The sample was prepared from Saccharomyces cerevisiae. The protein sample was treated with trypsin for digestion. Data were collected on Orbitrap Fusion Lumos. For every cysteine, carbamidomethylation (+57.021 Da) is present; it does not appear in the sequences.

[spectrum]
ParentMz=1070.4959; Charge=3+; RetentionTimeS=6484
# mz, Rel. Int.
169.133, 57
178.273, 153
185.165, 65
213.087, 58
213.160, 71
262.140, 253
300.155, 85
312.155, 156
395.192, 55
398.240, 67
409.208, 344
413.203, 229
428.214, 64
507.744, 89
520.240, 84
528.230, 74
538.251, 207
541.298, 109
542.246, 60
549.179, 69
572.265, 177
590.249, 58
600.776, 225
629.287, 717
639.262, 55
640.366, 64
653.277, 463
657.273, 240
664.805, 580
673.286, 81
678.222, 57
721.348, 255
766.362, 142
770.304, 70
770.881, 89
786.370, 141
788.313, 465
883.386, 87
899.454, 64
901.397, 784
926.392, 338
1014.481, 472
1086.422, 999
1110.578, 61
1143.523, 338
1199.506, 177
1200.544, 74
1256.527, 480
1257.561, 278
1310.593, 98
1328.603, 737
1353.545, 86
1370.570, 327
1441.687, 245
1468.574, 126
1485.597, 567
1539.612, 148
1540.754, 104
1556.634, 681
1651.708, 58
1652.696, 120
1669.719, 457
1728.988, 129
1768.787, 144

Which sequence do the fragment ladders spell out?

The precursor at m/z 1070.4959, charge 3+, has a neutral mass of 3208.466 Da.

Beginning at water plus a proton (19.018), read the y ions from the C-terminus:
y2 262.140: +243.122 = tentatively D + K, or R + S, order unknown
y3 409.208: +147.068 = F
y4 538.251: +129.043 = E
y5 653.277: +115.026 = D
y6 766.362: +113.085 = L/I
y7 926.392: +160.030 = C(+57.02)
y8 1086.422: +160.030 = C(+57.02)
y9 1199.506: +113.084 = L/I
y10 1256.527: +57.021 = G
y11 1370.570: +114.043 = N
y12 1485.597: +115.027 = D
y13 1556.634: +71.037 = A
y14 1669.719: +113.085 = L/I
y15 1768.787: +99.068 = V
Mass difference, last y ion to MH+: 1440.69 = a gap of unknown composition

From a start of one proton (1.007), the b ions read from the N-terminal end:
b2 213.087: +212.080 = tentatively D + P, order unknown
b3 312.155: +99.068 = V
b4 413.203: +101.048 = T
b5 528.230: +115.027 = D
b6 657.273: +129.043 = E
b7 788.313: +131.040 = M
b8 901.397: +113.084 = L/I
b9 1014.481: +113.084 = L/I
b10 1143.523: +129.042 = E
b11 1200.544: +57.021 = G
b12 1257.561: +57.017 = G
b13 1328.603: +71.042 = A
b14 1441.687: +113.084 = L/I
b15 1540.754: +99.067 = V

Reading, N- to C-terminus: <gap 212.080>VTDEMLLEGGALVLADNGLCCLDEF<gap 243.122> (unresolved stretches are given as masses). Read L as L or I.

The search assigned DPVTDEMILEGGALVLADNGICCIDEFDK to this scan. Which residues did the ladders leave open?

- DP: calculated 212.080, observed 212.080
- DK: calculated 243.122, observed 243.122
Calculated mass 3208.461 Da; observed 3208.466 Da.

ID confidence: probable
Could also be: PDVTDEMILEGGALVLADNGICCIDEFDK, unlikely
What each peak is (best match): 185.165 internal LV-CO | 213.087 b(2) | 213.160 internal LV | 262.140 y(2) | 300.155 internal LEG | 312.155 b(3) | 395.192 b(4)-H2O | 409.208 y(3) | 413.203 b(4) | 520.240 y(4)-H2O | 528.230 b(5) | 538.251 y(4) | 542.246 internal PVTDE | 549.179 internal CCID | 639.262 b(6)-H2O | 653.277 y(5) | 657.273 b(6) | 673.286 internal PVTDEM | 766.362 y(6) | 770.304 b(7)-H2O | 788.313 b(7) | 883.386 b(8)-H2O | 901.397 b(8) | 926.392 y(7) | 1014.481 b(9) | 1086.422 y(8) | 1143.523 b(10) | 1199.506 y(9) | 1200.544 b(11) | 1256.527 y(10) | 1257.561 b(12) | 1310.593 b(13)-H2O | 1328.603 b(13) | 1353.545 y(11)-NH3 | 1370.570 y(11) | 1441.687 b(14) | 1468.574 y(12)-NH3 | 1485.597 y(12) | 1539.612 y(13)-NH3 | 1540.754 b(15) | 1556.634 y(13) | 1651.708 y(14)-H2O | 1652.696 y(14)-NH3 | 1669.719 y(14) | 1768.787 y(15)